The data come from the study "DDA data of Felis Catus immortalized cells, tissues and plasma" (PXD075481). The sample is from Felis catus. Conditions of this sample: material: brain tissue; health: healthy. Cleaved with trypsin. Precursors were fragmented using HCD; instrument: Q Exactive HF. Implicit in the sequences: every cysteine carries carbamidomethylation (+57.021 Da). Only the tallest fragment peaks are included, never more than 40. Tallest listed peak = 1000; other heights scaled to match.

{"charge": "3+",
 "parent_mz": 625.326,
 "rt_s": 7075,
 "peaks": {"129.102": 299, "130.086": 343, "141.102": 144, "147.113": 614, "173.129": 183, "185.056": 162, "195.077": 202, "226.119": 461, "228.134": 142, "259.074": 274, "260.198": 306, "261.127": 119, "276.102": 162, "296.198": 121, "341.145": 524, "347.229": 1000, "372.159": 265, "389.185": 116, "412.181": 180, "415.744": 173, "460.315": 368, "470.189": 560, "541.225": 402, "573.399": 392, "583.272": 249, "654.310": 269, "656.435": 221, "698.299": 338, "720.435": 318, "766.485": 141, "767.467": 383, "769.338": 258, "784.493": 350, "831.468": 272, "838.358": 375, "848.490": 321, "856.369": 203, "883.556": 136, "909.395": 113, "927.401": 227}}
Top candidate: APQDEIDSAVQM(ox)LLSLK
How sure: near certain, 99%
Mods: oxidation on M12; Elemental formula: C80H136N20O29S; Theoretical neutral mass: 1872.9503 Da; Backbone bonds with an ion: 13 of 16; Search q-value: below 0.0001; Protein: Tryptophan--tRNA ligase, cytoplasmic (WARS1, A0ABI7XNA1); Organism: Felis catus; Order taken from the database: A1-D4
Explained peaks: {"y1": 147.113, "y2": 260.198, "y3": 347.229, "y4": 460.315, "y5": 573.399, "y6": 720.435, "y7": 848.490, "b4": 412.181, "b5": 541.225, "b6": 654.310, "b7": 769.338, "b8": 856.369, "b9": 927.401, "y1-18": 129.102, "y1-17": 130.086, "y6-64": 656.435, "y7-64": 784.493, "y7-17": 831.468, "y7-18(2+)": 415.744, "y8-64": 883.556, "b8-18": 838.358, "b9-18": 909.395, "a2": 141.102, "int(PQ)": 226.119, "int(VQ)": 228.134, "int(M(ox)L)": 261.127, "int(QM(ox))": 276.102, "int(PQD)": 341.145, "int(QM(ox)L)": 389.185, "int(PQDE)": 470.189, "int(PQDEI)": 583.272, "int(PQDEID)": 698.299}